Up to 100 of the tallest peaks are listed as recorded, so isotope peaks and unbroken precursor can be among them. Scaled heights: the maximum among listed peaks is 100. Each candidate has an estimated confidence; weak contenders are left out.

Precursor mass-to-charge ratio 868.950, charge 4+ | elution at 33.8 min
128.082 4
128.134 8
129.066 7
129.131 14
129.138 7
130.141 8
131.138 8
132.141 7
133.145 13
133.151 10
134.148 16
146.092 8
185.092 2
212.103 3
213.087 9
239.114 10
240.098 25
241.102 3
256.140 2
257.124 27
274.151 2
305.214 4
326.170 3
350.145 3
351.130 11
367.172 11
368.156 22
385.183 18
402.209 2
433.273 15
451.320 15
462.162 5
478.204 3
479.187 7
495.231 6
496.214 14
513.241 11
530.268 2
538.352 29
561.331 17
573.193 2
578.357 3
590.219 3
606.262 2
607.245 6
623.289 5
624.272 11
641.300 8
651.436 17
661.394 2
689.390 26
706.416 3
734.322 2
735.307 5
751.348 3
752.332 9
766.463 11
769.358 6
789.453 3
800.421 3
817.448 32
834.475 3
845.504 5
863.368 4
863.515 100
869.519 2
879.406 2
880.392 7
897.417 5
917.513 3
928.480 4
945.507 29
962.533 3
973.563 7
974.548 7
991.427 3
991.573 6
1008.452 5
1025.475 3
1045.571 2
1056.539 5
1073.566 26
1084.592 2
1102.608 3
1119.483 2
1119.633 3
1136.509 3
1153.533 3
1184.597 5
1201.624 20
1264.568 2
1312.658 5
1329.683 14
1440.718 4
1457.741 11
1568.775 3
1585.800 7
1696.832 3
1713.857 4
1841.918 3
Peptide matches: {"(tmtpro)-QQQQQQQQQQQQQQQQQQPDLSK(tmtpro)": "99%"}
Molecular formula: C130[13C]14H236N44[15N]4O51 | Theoretical neutral mass: 3471.7700 Da | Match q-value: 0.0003
Ions assigned: y1 (451.32); y2 (538.35); y3 (651.44); y4 (766.46); y5 (863.52); y6 (991.57); y7 (1119.63); b1 (433.27); b2 (561.33); b3 (689.39); b4 (817.45); b5 (945.51); b6 (1073.57); b7 (1201.62); b8 (1329.68); b9 (1457.74); b10 (1585.80); b11 (1713.86); b12 (1841.92); y5-H2O (845.50); y6-H2O (973.56); y6-NH3 (974.55); y7-NH3 (1102.61); b4-NH3 (800.42); b5-NH3 (928.48); b6-NH3 (1056.54); b7-NH3 (1184.60); b8-NH3 (1312.66); b9-NH3 (1440.72); b10-NH3 (1568.78); b11-NH3 (1696.83); a3 (661.39); a4 (789.45); a5 (917.51); a6 (1045.57); internal-PD-CO (185.09); internal-PD (213.09); internal-QQ (257.12); internal-PDL (326.17); internal-QQQ (385.18); internal-QQQQ (513.24); intact tag (305.21); reporter ion (128.13); reporter ion (129.13); reporter ion (129.14); reporter ion (130.14); reporter ion (131.14); reporter ion (132.14); reporter ion (133.15); reporter ion (133.15); reporter ion (134.15)

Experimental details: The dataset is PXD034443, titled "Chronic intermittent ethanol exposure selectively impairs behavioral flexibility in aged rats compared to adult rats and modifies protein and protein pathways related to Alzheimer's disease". Source organism: Rattus norvegicus. The sample: material: hippocampus; time: aged (70 weeks old at start); tmt mix: ethanol gavage and water gavage rats; fraction: 18. Protease: trypsin. Instrument used: Q Exactive HF.